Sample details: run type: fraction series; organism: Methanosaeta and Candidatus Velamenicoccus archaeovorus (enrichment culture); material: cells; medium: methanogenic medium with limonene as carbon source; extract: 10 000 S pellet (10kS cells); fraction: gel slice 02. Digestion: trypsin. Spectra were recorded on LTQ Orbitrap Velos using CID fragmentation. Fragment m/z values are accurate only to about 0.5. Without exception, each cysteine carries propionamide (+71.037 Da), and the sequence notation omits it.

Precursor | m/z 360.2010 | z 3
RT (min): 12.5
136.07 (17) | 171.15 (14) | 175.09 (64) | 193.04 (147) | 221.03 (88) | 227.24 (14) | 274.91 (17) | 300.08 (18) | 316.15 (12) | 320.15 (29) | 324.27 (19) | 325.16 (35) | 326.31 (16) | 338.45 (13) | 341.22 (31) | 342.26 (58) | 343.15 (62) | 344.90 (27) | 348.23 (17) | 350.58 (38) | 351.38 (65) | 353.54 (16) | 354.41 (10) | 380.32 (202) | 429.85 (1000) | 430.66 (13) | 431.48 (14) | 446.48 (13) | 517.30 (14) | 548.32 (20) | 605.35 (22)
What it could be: {"GYVAAEVNKK": 0.90}
Modified residues: none; Calculated mass: 1077.5819 Da; Precursor error: -0.6 ppm; Intensity explained: 72%; Precursor neutral mass: 1077.581 Da; Residues whose order the peaks leave open: A5-K10
Annotation:
136.07 (17) n/a | 171.15 (14) n/a | 175.09 (64) n/a | 193.04 (147) a2 | 221.03 (88) b2 | 227.24 (14) n/a | 274.91 (17) n/a | 300.08 (18) n/a | 316.15 (12) n/a | 320.15 (29) b3 | 324.27 (19) n/a | 325.16 (35) n/a | 326.31 (16) n/a | 338.45 (13) n/a | 341.22 (31) y9+++ | 342.26 (58) n/a | 343.15 (62) n/a | 344.90 (27) y6++ | 348.23 (17) n/a | 350.58 (38) n/a | 351.38 (65) n/a | 353.54 (16) n/a | 354.41 (10) n/a | 380.32 (202) y7++ | 429.85 (1000) y8++ | 430.66 (13) n/a | 431.48 (14) n/a | 446.48 (13) n/a | 517.30 (14) n/a | 548.32 (20) n/a | 605.35 (22) n/a